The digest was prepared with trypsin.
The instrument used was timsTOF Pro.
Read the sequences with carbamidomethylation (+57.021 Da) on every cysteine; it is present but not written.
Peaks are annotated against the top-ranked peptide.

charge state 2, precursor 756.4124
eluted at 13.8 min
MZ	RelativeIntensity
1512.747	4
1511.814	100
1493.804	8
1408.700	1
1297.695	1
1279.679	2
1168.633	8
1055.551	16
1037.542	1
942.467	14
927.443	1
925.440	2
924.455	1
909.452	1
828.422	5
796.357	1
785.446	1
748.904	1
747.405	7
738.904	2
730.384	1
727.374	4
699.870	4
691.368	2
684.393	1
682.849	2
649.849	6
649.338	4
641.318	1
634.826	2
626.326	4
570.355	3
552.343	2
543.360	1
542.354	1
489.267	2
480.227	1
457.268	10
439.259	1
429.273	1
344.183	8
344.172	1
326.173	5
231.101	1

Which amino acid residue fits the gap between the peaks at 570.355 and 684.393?
Gap of 114.038 observed, consistent with residue mass 114.043 for asparagine (N).

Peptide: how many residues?
13 residues.

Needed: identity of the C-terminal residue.
Lysine, written K.

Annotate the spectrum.
489.267  y4
626.326  y5
727.374  y6
828.422  y7
942.467  y8
1055.551  y9
1168.633  y10
1297.695  y11
649.338  y11++
699.870  y12++
344.183  b3
457.268  b4
570.355  b5
684.393  b6
785.446  b7
924.455  y8-H2O
925.440  y8-NH3
1037.542  y9-H2O
1279.679  y11-H2O
326.173  b3-H2O
439.259  b4-H2O
552.343  b5-H2O
429.273  a4
542.354  a5
747.405  precursor-H2O++
1511.814  precursor

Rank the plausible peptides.
LTEIINTTHENVK
Chance of being right: 0.99

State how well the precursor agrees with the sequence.
Against the calculated m/z of 756.4068, the error is +7.4 ppm.

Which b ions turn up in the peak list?
b3, b4, b5, b6 and b7.